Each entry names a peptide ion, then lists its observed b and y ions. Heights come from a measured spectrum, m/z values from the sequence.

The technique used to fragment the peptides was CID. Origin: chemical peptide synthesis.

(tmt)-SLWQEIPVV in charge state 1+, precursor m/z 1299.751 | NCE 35
430.286	20	b(2)
616.366	60	b(3)
744.424	110	b(4)
873.467	809	b(5)
986.551	999	b(6)
1083.604	40	b(7)
1182.672	200	b(8)

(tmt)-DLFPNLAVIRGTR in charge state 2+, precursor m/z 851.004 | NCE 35
333.188	20	y(3)
345.197	70	b(1)
458.281	80	b(2)
489.289	10	y(4)
548.833	50	y(10)^2
602.373	10	y(5)
605.350	130	b(3)
622.367	30	y(11)^2
678.909	999	y(12)^2
684.914	40	b(10)^2
701.442	10	y(6)
702.402	10	b(4)
763.948	40	b(12)^2
772.479	50	y(7)
816.445	30	b(5)
929.529	20	b(6)
999.606	10	y(9)
1000.567	20	b(7)
1096.659	90	y(10)
1099.635	20	b(8)
1212.719	10	b(9)
1243.727	20	y(11)
1356.811	40	y(12)
1368.820	20	b(10)
1526.889	30	b(12)

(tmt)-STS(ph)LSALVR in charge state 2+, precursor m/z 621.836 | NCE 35
175.119	50	y(1)
229.658	10	y(4)^2
274.187	130	y(2)
317.202	100	b(1)
387.271	240	y(3)
418.250	80	b(2)
458.309	310	y(4)
463.739	20	y(8)^2
545.341	410	y(5)
585.248	70	b(3)
658.425	999	y(6)
698.332	30	b(4)
785.364	60	b(5)
825.423	50	y(7)
856.401	110	b(6)
926.471	110	y(8)
969.486	240	b(7)
1068.554	250	b(8)

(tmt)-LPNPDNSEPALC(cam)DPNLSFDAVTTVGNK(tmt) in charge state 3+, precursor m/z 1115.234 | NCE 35
343.254	73	b(1)
376.276	345	y(1)
440.307	18	b(2)
474.290	54	y(7)^2
490.319	200	y(2)
509.808	36	y(8)^2
547.340	636	y(3)
554.350	218	b(3)
567.322	36	y(9)^2
640.856	73	y(10)^2
646.409	345	y(4)
651.403	36	b(4)
684.372	91	y(11)^2
740.914	36	y(12)^2
747.456	400	y(5)
766.430	91	b(5)
846.462	345	y(14)^2
848.504	527	y(6)
880.473	145	b(6)
903.975	109	y(15)^2
947.572	164	y(7)
967.505	218	b(7)
983.991	236	y(16)^2
1018.609	218	y(8)
1040.533	400	y(17)^2
1076.051	91	y(18)^2
1096.547	999	b(8)
1124.578	73	y(19)^2
1133.636	127	y(9)
1189.099	54	y(20)^2
1193.600	127	b(9)
1232.615	127	y(21)^2
1264.637	254	b(10)
1280.705	109	y(10)
1289.636	127	y(22)^2
1347.150	164	y(23)^2
1367.737	182	y(11)
1377.721	291	b(11)
1395.676	127	y(24)^2
1452.698	36	y(25)^2
1480.821	36	y(12)
1537.752	218	b(12)
1594.864	200	y(13)
1652.779	254	b(13)
1691.917	54	y(14)
1806.943	36	y(15)
1863.874	54	b(15)
1976.958	73	b(16)

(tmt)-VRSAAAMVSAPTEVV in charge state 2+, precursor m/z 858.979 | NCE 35
329.239	30	b(1)
458.765	20	b(7)^2
485.340	20	b(2)
508.300	50	b(8)^2
544.298	130	y(5)
551.816	80	b(9)^2
587.334	130	b(10)^2
615.335	40	y(6)
635.861	10	b(11)^2
643.409	40	b(4)
686.384	110	b(12)^2
702.367	20	y(7)
714.446	50	b(5)
750.906	999	b(13)^2
785.483	50	b(6)
800.440	789	b(14)^2
801.435	180	y(8)
916.524	80	b(7)
1015.592	170	b(8)
1102.624	60	b(9)
1145.587	60	y(12)
1173.661	400	b(10)
1500.804	20	b(13)

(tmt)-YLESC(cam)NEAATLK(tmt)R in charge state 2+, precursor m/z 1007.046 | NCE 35
393.234	500	b(1)
444.795	20	y(6)^2
506.318	470	b(2)
532.377	110	y(2)
566.338	20	y(8)^2
635.360	959	b(3)
645.461	120	y(3)
646.353	50	y(9)^2
689.869	490	y(10)^2
722.392	230	b(4)
746.509	350	y(4)
754.390	70	y(11)^2
810.932	190	y(12)^2
817.546	260	y(5)
882.423	160	b(5)
888.583	999	y(6)
919.990	669	b(12)^2
996.466	160	b(6)
1017.625	90	y(7)
1125.508	609	b(7)
1131.668	270	y(8)
1196.546	290	b(8)
1267.583	260	b(9)
1291.699	290	y(9)
1368.630	150	b(10)
1378.731	939	y(10)
1481.714	100	b(11)
1507.774	500	y(11)
1620.858	440	y(12)
1838.972	380	b(12)

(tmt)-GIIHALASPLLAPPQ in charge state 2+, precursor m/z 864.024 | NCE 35
244.129	30	y(2)
341.182	759	y(3)
412.219	70	y(4)
453.292	20	b(7)^2
496.808	40	b(8)^2
513.360	20	b(3)
545.335	20	b(9)^2
601.877	110	b(10)^2
650.419	20	b(4)
658.419	230	b(11)^2
693.937	290	b(12)^2
721.456	30	b(5)
735.440	60	y(7)
742.464	130	b(13)^2
790.990	20	b(14)^2
822.472	20	y(8)
834.540	50	b(6)
905.577	90	b(7)
992.609	140	b(8)
1202.746	50	b(10)
1315.830	210	b(11)
1386.867	999	b(12)

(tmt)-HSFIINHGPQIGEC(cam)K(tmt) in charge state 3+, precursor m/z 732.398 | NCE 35
268.657	20	y(2)^2
301.168	30	b(3)^2
357.710	30	b(4)^2
361.689	10	y(4)^2
367.229	80	b(1)
376.276	160	y(1)
414.252	20	b(5)^2
418.231	10	y(5)^2
454.261	60	b(2)
471.274	50	b(6)^2
482.260	20	y(6)^2
530.787	320	y(7)^2
536.306	380	y(2)
539.803	300	b(7)^2
559.297	559	y(8)^2
568.314	599	b(8)^2
601.330	140	b(3)
616.841	100	b(9)^2
627.827	280	y(9)^2
665.349	210	y(3)
680.870	619	b(10)^2
684.848	130	y(10)^2
714.414	529	b(4)
722.370	999	y(4)
737.412	40	b(11)^2
741.390	20	y(11)^2
765.923	130	b(12)^2
797.932	30	y(12)^2
827.498	330	b(5)
830.444	190	b(13)^2
835.455	480	y(5)
871.466	80	y(13)^2
910.459	80	b(14)^2
914.982	180	y(14)^2
941.541	629	b(6)
963.513	70	y(6)
1060.566	549	y(7)
1078.599	490	b(7)
1117.587	539	y(8)
1135.621	200	b(8)
1254.646	20	y(9)
1368.689	10	y(10)

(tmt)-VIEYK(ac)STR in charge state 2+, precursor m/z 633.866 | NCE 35
276.167	40	y(2)
329.239	430	b(1)
363.199	50	y(3)
413.209	10	y(6)^2
442.323	210	b(2)
452.771	40	b(5)^2
496.287	20	b(6)^2
533.304	80	y(4)
546.811	10	b(7)^2
571.365	559	b(3)
696.367	719	y(5)
734.429	220	b(4)
825.410	360	y(6)
904.534	490	b(5)
938.494	999	y(7)
991.566	200	b(6)
1092.614	110	b(7)

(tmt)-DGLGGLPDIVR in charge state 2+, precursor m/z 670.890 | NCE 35
274.187	20	y(2)
345.197	210	b(1)
387.271	799	y(3)
402.219	100	b(2)
502.298	20	y(4)
515.303	180	b(3)
572.324	80	b(4)
599.351	140	y(5)
629.346	170	b(5)
712.435	30	y(6)
742.430	539	b(6)
769.457	70	y(7)
826.478	270	y(8)
839.482	10	b(7)
939.562	50	y(9)
954.509	999	b(8)
996.584	330	y(10)
1067.593	140	b(9)
1166.662	160	b(10)